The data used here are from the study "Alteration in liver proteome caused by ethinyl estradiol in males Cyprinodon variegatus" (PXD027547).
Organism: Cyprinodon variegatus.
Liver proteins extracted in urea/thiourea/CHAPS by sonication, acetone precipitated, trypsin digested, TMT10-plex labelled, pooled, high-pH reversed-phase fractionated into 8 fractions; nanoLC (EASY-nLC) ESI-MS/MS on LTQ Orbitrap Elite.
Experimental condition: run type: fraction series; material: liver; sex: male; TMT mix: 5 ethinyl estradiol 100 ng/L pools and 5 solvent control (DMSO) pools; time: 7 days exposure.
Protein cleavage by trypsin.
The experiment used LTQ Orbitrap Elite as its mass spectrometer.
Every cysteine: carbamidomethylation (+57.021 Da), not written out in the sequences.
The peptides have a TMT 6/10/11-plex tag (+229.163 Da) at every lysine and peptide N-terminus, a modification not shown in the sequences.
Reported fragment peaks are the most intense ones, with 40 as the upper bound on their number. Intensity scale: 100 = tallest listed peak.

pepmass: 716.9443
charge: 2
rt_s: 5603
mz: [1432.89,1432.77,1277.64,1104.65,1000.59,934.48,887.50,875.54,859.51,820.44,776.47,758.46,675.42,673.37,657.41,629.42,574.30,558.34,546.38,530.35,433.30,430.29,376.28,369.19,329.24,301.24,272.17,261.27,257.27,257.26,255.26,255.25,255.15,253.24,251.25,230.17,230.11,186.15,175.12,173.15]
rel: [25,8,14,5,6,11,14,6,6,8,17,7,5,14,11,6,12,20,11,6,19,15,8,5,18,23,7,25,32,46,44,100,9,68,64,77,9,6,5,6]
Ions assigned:
376.28 y1 +K
433.30 y2 +G
546.38 y3 +I
675.42 y4 +E
776.47 y5 +T
875.54 y6 +V
1104.65 y8 +TQ
329.24 b1 +V
430.29 b2 +T
558.34 b3 +Q
657.41 b4 +V
758.46 b5 +T
887.50 b6 +E
1000.59 b7 +I
301.24 a1
530.35 a3
629.42 a4
859.51 a6
230.17 tag ion
Rank 1: VTQVTEIGK
Confidence in the match: 0.99
Modified residues: only the fixed ones
Monoisotopic mass: 1431.8703 Da
Precursor mass error: +2.6 ppm
Explained intensity: 35%
Bonds covered: 8 of 8
Organism: Cyprinodon variegatus
Neutral mass: 1431.874 Da
Likely interfering peptide: SQEVFNINPR/2 at m/z 716.89, with y1 175.12, y2 272.17, b3 574.30, b4 673.37, b5 820.44, b6 934.48